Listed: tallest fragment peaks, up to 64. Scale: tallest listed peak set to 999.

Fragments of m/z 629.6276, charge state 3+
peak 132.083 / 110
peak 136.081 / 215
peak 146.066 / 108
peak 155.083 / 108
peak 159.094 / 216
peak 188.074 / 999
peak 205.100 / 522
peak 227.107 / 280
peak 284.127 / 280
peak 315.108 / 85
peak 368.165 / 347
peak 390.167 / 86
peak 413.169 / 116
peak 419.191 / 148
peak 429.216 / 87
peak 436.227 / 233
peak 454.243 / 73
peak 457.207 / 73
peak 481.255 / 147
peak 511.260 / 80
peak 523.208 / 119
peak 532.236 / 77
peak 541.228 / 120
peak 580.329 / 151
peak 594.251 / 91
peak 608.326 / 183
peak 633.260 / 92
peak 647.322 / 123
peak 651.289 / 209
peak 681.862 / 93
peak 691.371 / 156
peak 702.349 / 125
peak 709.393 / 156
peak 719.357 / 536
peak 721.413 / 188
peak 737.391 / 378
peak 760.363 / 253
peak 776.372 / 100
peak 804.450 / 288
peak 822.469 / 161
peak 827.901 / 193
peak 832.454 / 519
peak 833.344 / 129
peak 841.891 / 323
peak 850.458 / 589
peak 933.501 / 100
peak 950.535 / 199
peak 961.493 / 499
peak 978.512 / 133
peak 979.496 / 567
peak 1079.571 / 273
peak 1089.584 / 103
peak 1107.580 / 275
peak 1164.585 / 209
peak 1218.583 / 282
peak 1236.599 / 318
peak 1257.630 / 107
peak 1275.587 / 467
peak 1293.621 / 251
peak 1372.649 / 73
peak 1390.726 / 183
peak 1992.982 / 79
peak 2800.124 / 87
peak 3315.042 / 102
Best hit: EPRAPWIEQEGPEYW
Conf.: 99%
Close rivals: none close
Monoisotopic mass: 1885.8635 Da
Bonds covered: 9 of 14
Residues the ladder does not order: E1-P2, R3-A4, P5-I7, P12-E13
Peaks accounted for:
peak 132.083 / 110 none
peak 136.081 / 215 none
peak 146.066 / 108 none
peak 155.083 / 108 internal GP
peak 159.094 / 216 immonium W
peak 188.074 / 999 none
peak 205.100 / 522 y1
peak 227.107 / 280 b2
peak 284.127 / 280 internal EGP
peak 315.108 / 85 none
peak 368.165 / 347 y2
peak 390.167 / 86 internal PEY
peak 413.169 / 116 internal EGPE
peak 419.191 / 148 none
peak 429.216 / 87 internal WIE
peak 436.227 / 233 b4-H2O
peak 454.243 / 73 b4
peak 457.207 / 73 none
peak 481.255 / 147 b8-H2O^2
peak 511.260 / 80 none
peak 523.208 / 119 none
peak 532.236 / 77 none
peak 541.228 / 120 none
peak 580.329 / 151 none
peak 594.251 / 91 y4
peak 608.326 / 183 none
peak 633.260 / 92 y5-H2O
peak 647.322 / 123 b11^2
peak 651.289 / 209 y5
peak 681.862 / 93 none
peak 691.371 / 156 none
peak 702.349 / 125 none
peak 709.393 / 156 none
peak 719.357 / 536 b6-H2O
peak 721.413 / 188 internal PRAPWI
peak 737.391 / 378 none
peak 760.363 / 253 b13^2
peak 776.372 / 100 none
peak 804.450 / 288 none
peak 822.469 / 161 a7
peak 827.901 / 193 none
peak 832.454 / 519 b7-H2O
peak 833.344 / 129 none
peak 841.891 / 323 b14^2
peak 850.458 / 589 b7
peak 933.501 / 100 none
peak 950.535 / 199 none
peak 961.493 / 499 b8-H2O
peak 978.512 / 133 none
peak 979.496 / 567 b8
peak 1079.571 / 273 a9
peak 1089.584 / 103 none
peak 1107.580 / 275 b9
peak 1164.585 / 209 none
peak 1218.583 / 282 b10-H2O
peak 1236.599 / 318 b10
peak 1257.630 / 107 none
peak 1275.587 / 467 b11-H2O
peak 1293.621 / 251 b11
peak 1372.649 / 73 b12-H2O
peak 1390.726 / 183 none
peak 1992.982 / 79 none
peak 2800.124 / 87 none
peak 3315.042 / 102 none

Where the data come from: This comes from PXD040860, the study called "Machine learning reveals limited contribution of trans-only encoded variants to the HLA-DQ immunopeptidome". The origin of the sample is Homo sapiens. The sample: run type: fraction series; strain: IHW09093; material: HLA-homozygous B lymphoblastoid cells; medium: RPMI with 15% fetal bovine serum and sodium pyruvate; extract: HLA-DQ-bound peptides (SPVL3 antibody affinity eluate); fraction: RP-HPLC fraction 24. Data were acquired on peptides that had not been treated with a protease. These spectra were measured on TripleTOF 5600.